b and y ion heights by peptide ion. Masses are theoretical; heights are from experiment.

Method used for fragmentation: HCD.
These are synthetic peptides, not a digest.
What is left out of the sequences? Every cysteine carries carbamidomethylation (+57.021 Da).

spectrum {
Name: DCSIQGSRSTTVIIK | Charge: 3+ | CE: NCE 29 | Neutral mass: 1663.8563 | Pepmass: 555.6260
Ion m/z	norm. int.	annotation
147.1128	159	y1
260.1969	90	y2
276.0649	154	b2
363.0969	27	b3
373.2809	25	y3
531.3193	221	y10 2+
595.3486	396	y11 2+
651.8906	206	y12 2+
695.4066	1000	y13 2+
703.3406	20	b13 2+
}

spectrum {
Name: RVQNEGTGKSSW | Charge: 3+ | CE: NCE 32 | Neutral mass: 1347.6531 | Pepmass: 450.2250
Ion m/z	norm. int.	annotation
192.6213	33	b3 2+
205.0972	255	y1
256.1768	390	b2
292.1292	75	y2
314.1641	31	b5 2+
361.6770	23	y7 2+
384.2354	697	b3
498.2783	1000	b4
507.2562	66	y4
529.2729	62	b10 2+
564.2776	307	y5
627.3209	160	b5
665.3253	87	y6
684.3423	127	b6
722.3468	161	y7
785.3900	27	b7
842.4115	41	b8
}

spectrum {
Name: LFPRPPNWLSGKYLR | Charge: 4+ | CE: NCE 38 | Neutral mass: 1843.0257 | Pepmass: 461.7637
Ion m/z	norm. int.	annotation
175.1190	263	y1
261.1598	73	b2
288.2030	72	y2
290.1843	24	y4 2+
318.6950	43	y5 2+
362.2110	138	y6 2+
418.7531	32	y7 2+
444.2471	69	y11 3+
451.2664	242	y3
465.2628	13	b12 3+
511.7927	10	y8 2+
528.6317	43	y13 3+
561.3163	12	b9 2+
568.8142	4	y9 2+
579.3613	68	y4
617.3406	24	y10 2+
636.3828	258	y5
665.8669	64	y11 2+
723.4148	1000	y6
743.9175	25	y12 2+
792.4439	16	y13 2+
835.4643	5	b14 2+
836.4988	172	y7
1008.5414	3	b8
1022.5782	34	y8
1136.6211	11	y9
1233.6738	10	y10
1330.7267	2	y11
}

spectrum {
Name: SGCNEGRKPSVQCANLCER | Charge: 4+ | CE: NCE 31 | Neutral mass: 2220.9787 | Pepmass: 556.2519
Ion m/z	norm. int.	annotation
145.0608	215	b2
175.1190	113	y1
289.1418	141	y4 2+
304.1616	257	y2
305.0914	130	b3
434.2069	148	b12 3+
464.1922	972	y3
487.5505	210	b13 3+
511.2295	98	b14 3+
577.2762	674	y4
586.7775	90	b11 2+
650.8068	439	b12 2+
667.3030	181	y11 2+
691.3192	1000	y5
693.3157	335	y17 3+
712.3228	210	y18 3+
730.8221	301	b13 2+
762.3563	228	y6
766.3406	260	b14 2+
823.3621	454	b15 2+
922.3870	138	y7
}

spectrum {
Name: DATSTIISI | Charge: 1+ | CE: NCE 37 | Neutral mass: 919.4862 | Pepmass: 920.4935
Ion m/z	norm. int.	annotation
132.1019	20	y1
187.0713	506	b2
219.1339	108	y2
288.1190	1000	b3
375.1510	64	b4
476.1987	62	b5
589.2828	20	b6
}

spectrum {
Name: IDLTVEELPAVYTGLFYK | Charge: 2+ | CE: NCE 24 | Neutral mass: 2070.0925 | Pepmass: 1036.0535
Ion m/z	norm. int.	annotation
443.2500	94	b4
457.2445	61	y3
542.3184	66	b5
800.4036	241	b7
891.4611	121	y7
913.4877	163	b8
979.5115	65	y17 2+
1158.6194	1000	y10
1271.7035	198	y11
1400.7460	128	y12
1529.7886	269	y13
1628.8571	110	y14
}

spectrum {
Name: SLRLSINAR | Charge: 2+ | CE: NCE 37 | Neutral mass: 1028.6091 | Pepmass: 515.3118
Ion m/z	norm. int.	annotation
175.1190	720	y1
201.1234	360	b2
246.1561	91	y2
279.1739	23	b5 2+
357.2245	233	b3
360.1990	115	y3
392.7374	26	b7 2+
415.2538	154	y7 2+
428.2560	19	b8 2+
470.3085	67	b4
471.7958	61	y8 2+
473.2831	167	y4
557.3406	277	b5
560.3151	736	y5
670.4246	248	b6
673.3992	1000	y6
784.4676	432	b7
}

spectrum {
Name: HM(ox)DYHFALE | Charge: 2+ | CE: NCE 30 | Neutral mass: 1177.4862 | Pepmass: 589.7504
Ion m/z	norm. int.	annotation
148.0604	74	y1
261.1445	170	y2
285.1016	28	b2
350.6290	482	b5 2+
400.1285	63	b3
424.1632	677	b6 2+
459.6818	1000	b7 2+
479.2500	20	y4
516.2238	167	b8 2+
563.1918	64	b4
616.3090	24	y5
700.2508	295	b5
779.3723	17	y6
847.3192	58	b6
894.3992	41	y7
918.3563	76	b7
1041.4346	39	y8
}

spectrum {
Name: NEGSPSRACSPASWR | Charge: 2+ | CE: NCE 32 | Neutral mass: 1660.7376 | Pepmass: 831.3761
Ion m/z	norm. int.	annotation
175.1190	373	y1
244.0928	152	b2
301.1143	58	b3
388.1463	58	b4
616.3202	71	y5
637.8066	164	y11 2+
703.3522	69	y6
709.8333	1000	y13 2+
799.3693	45	b8
863.3829	78	y7
934.4200	252	y8
1046.4320	152	b10
1214.5219	77	b12
1301.5538	185	b13
}

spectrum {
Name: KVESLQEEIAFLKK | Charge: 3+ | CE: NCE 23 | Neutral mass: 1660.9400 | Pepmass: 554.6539
Ion m/z	norm. int.	annotation
147.1128	172	y1
228.1707	60	b2
275.2078	91	y2
279.1683	32	b5 2+
303.7023	102	y5 2+
343.1976	180	b6 2+
357.2133	101	b3
360.2444	233	y6 2+
388.2918	87	y3
407.7189	153	b7 2+
424.7657	147	y7 2+
444.2453	52	b4
472.2402	357	b8 2+
489.2870	168	y8 2+
528.7822	181	b9 2+
535.3602	317	y4
553.3162	89	y9 2+
557.3293	384	b5
564.3008	98	b10 2+
606.3973	831	y5
609.8583	29	y10 2+
637.8350	55	b11 2+
653.3743	153	y11 2+
685.3879	266	b6
717.8956	685	y12 2+
719.4814	381	y6
758.4245	50	b13 2+
767.4298	1000	y13 2+
814.4305	208	b7
848.5240	230	y7
943.4731	390	b8
977.5666	225	y8
1056.5571	63	b9
1274.6627	26	b11
1387.7467	44	b12
}

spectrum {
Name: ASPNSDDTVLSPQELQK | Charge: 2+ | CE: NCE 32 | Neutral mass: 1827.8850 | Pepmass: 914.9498
Ion m/z	norm. int.	annotation
147.1128	90	y1
159.0764	36	b2
275.1714	122	y2
370.1721	26	b4
388.2554	166	y3
457.2041	25	b5
517.2980	156	y4
572.2311	13	b6
645.3566	38	y5
687.2580	11	b7
742.4094	1000	y6
788.3057	33	b8
829.4414	887	y7
835.9152	387	y15 2+
879.4312	29	y16 2+
887.3741	43	b9
942.5255	662	y8
1000.4582	25	b10
1041.5939	222	y9
1087.4902	17	b11
1142.6416	193	y10
1257.6685	153	y11
1372.6954	165	y12
1459.7275	165	y13
1573.7704	71	y14
1670.8231	15	y15
}